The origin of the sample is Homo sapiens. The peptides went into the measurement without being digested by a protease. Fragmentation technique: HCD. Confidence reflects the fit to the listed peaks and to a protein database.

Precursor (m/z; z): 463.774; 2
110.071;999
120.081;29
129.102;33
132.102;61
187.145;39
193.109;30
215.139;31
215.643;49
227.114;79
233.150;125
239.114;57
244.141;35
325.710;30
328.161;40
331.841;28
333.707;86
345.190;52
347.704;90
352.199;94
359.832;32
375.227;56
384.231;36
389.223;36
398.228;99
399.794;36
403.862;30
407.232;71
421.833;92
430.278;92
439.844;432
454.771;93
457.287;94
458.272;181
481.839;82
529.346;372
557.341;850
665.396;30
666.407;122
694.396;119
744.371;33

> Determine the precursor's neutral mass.
Taking the proton mass 1.00728 off the m/z and then multiplying by 2 gives 925.533 Da.

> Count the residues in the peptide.
A total of 8 residues.

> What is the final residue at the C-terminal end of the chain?
L/I = leucine or isoleucine.

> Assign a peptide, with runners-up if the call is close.
SRTIVHTL [99%]

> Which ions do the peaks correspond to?
110.071 Imm-H, 132.102 y1+, 215.139 y2-H2O+, 227.114 b2-NH3+, 233.150 y2+, 239.114 int. HT, 244.141 b2+, 328.161 b3-NH3+, 345.190 b3+, 347.704 b6++, 352.199 y3-H2O+, 389.223 b7-H2O++, 398.228 b7++, 430.278 a4+, 454.771 prec-H2O++, 458.272 b4+, 529.346 a5+, 557.341 b5+, 665.396 y6-H2O+, 666.407 a6+, 694.396 b6+